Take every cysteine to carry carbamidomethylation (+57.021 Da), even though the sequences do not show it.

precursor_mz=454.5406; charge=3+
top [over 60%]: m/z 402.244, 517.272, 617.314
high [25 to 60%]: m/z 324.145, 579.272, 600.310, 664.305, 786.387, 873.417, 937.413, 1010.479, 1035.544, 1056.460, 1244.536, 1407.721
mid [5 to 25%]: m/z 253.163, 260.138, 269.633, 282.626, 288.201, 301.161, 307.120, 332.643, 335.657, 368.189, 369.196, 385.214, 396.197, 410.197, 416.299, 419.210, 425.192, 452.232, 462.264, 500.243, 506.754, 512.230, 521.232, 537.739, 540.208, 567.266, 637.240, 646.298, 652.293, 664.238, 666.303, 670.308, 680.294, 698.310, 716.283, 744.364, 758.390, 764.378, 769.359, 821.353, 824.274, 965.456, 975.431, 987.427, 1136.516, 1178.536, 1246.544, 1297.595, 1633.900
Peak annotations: a2+ at 260.14 | y2+ at 288.20 | y5-NH3++ at 324.15 | y3-NH3+ at 385.21 | y3+ at 402.24 | b3+ at 425.19 | y4-NH3+ at 500.24 | b4+ at 512.23 | y4+ at 517.27 | y8++ at 537.74 | y5-CH4SO+ at 600.31 | y5-H2O+ at 646.30 | y5+ at 664.31 | a5+ at 670.31 | b5-H2O+ at 680.29 | b5+ at 698.31 | y6-CH4SO+ at 786.39 | y7-CH4SO+ at 873.42 | y7+ at 937.41 | y8-CH4SO+ at 1010.48 | y8-H2O+ at 1056.46
Matches:
- TWHSWM(+15.99)DNIR: 99%
Monoisotopic mass: 1360.5983 Da | Precursor error: +1.3 ppm | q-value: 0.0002 | Protein: Valine--tRNA ligase (Vars1, Q9Z1Q9) | Protein positions: 707-716 | Precursor neutral mass: 1360.600 Da

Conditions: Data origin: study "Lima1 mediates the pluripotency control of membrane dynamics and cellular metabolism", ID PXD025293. Origin (species): Mus musculus. Experimental condition: treatment: proximity-dependent biotinylation of Lima1 interactors; extract: anti-biotin antibody enrichment of biotinylated peptides. Proteolytic enzyme: trypsin. MS instrument: timsTOF Pro. Note that fragments of known charge are reported as if singly charged.